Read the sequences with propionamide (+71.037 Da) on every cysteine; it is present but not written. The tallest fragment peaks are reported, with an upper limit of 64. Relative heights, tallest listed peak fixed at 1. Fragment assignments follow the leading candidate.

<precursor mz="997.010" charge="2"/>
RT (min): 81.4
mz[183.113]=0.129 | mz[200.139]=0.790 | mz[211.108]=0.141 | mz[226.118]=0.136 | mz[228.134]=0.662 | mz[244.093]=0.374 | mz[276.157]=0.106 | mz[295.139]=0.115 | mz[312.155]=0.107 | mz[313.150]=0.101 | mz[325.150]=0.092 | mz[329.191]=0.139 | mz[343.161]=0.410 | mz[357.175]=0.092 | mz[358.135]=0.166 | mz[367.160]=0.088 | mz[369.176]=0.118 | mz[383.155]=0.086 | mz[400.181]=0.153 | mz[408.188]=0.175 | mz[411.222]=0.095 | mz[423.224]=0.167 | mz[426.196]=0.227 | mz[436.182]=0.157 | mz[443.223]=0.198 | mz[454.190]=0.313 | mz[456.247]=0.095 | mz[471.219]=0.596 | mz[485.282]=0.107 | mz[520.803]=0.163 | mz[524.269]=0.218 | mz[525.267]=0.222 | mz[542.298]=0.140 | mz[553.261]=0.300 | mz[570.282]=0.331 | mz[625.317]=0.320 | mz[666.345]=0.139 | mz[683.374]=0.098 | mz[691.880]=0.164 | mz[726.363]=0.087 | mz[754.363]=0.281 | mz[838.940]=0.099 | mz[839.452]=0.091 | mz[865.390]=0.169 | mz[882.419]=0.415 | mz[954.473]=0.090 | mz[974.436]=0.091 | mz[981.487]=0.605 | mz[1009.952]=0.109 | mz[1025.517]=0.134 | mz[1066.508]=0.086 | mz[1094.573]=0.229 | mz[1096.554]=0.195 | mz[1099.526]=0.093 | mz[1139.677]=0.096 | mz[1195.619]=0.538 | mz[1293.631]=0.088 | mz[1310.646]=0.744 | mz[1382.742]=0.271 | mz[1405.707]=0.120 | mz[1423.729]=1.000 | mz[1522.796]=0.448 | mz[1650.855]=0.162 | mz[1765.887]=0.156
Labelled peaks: y(12) (1423.729), a(2) (200.139), y(11) (1310.646), b(2) (228.134), y(8) (981.487), b(5) (471.219), y(10) (1195.619), y(13) (1522.796), y(7) (882.419), b(3) (343.161), int. DGA (244.093), b(6) (570.282), y(5) (625.317), b(5)-NH3 (454.190), b(6)-NH3 (553.261), y(6) (754.363), y(9) (1094.573), y(4) (524.269), a(5) (443.223), y(7)-NH3 (865.390), y(3) (423.224), y(15) (1650.855), y(16) (1765.887), b(4) (400.181), b(2)-NH3 (211.108), b(7)-NH3 (666.345), y(12)-H2O (1405.707), y(2) (276.157), b(7) (683.374), int. VQE (357.175), b(3)-H2O (325.150), b(4)-NH3 (383.155)
Best candidate: NLDGAVLDTIVQETTFEK
Conf.: 99%
Modifications: none | Monoisotopic mass: 1992.0052 Da | Explained intensity: 71% | Backbone bonds with an ion: 15 of 17 | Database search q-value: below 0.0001 | Order taken from the database: N1-L2, E17-K18

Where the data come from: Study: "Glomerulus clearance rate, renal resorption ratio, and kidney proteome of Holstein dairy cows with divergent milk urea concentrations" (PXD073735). Sample: Bos taurus. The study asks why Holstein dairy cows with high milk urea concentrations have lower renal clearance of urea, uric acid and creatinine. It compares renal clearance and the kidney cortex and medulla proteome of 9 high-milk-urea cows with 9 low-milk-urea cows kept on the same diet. Recorded for this sample: strain: German Holstein; material: kidney cortex and medulla; medium: total mixed ration, 15% crude protein. Cleavage enzyme: trypsin. Run on Q Exactive HF.